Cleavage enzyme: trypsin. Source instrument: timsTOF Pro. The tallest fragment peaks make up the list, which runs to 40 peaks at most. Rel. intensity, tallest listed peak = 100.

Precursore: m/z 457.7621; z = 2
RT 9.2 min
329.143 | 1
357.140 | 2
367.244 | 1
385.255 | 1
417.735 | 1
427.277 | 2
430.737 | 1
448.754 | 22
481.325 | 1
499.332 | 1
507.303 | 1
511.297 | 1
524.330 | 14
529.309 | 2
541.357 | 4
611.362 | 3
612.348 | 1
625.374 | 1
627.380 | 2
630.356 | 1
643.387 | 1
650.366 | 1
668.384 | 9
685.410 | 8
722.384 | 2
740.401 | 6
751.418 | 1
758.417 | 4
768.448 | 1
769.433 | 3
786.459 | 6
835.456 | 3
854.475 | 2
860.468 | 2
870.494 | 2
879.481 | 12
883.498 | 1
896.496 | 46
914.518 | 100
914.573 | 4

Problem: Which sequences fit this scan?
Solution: {"QTGSPIRR": "99%"}

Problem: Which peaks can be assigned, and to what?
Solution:
541.36 → y4
685.41 → y6
786.46 → y7
740.40 → b7
427.28 → y3-NH3
524.33 → y4-NH3
611.36 → y5-NH3
668.38 → y6-NH3
768.45 → y7-H2O
769.43 → y7-NH3
357.14 → b4-NH3
722.38 → b7-H2O
448.75 → parent-H2O(2+)
914.52 → parent
367.24 → int. PIR

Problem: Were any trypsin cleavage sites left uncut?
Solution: After R7; 1 in total.

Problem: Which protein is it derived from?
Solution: Large ribosomal subunit protein uL30 (rpmD, B8H4F2), residues 11 to 18.